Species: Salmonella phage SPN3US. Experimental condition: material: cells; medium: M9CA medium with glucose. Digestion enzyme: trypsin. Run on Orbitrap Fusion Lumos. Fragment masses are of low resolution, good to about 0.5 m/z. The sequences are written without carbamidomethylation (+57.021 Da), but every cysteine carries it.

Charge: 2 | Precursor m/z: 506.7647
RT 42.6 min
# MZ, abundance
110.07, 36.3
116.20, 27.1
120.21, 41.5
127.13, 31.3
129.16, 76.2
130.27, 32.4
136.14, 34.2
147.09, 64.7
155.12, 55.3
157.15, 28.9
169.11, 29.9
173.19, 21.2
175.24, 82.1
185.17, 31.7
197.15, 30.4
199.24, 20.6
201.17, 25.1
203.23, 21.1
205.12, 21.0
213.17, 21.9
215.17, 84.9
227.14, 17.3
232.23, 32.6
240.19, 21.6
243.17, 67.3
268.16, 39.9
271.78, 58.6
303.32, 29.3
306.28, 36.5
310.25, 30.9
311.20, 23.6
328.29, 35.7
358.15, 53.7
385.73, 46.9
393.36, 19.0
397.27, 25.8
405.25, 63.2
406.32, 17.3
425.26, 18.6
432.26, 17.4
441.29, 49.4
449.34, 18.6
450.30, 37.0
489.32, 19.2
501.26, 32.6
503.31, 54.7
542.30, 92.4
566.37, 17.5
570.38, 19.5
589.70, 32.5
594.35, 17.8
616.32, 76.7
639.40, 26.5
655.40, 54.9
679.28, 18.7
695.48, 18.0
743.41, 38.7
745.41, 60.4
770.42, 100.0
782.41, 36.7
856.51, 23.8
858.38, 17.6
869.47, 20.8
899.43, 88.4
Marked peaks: 175.24 (y1), 306.28 (y2), 405.25 (y3), 542.30 (y4), 271.78 (y4^2), 655.40 (y5), 328.29 (y5^2), 770.42 (y6), 385.73 (y6^2), 899.43 (y7), 450.30 (y7^2), 243.17 (b2), 358.15 (b3), 157.15 (y1-H2O), 215.17 (a2), 110.07 (imm. H), 406.32 (y3+i)
Candidates:
1. LEDLHVMR (very strong)
Modified residues: none
Molecular formula: C43H73N13O13S
Calculated monoisotopic mass: 1011.5172 Da
Precursor error: -2.3 ppm
From protein: Uncharacterized protein (SPN3US_0179, G5DES2)
Location: 13-20
Precursor neutral mass: 1011.515 Da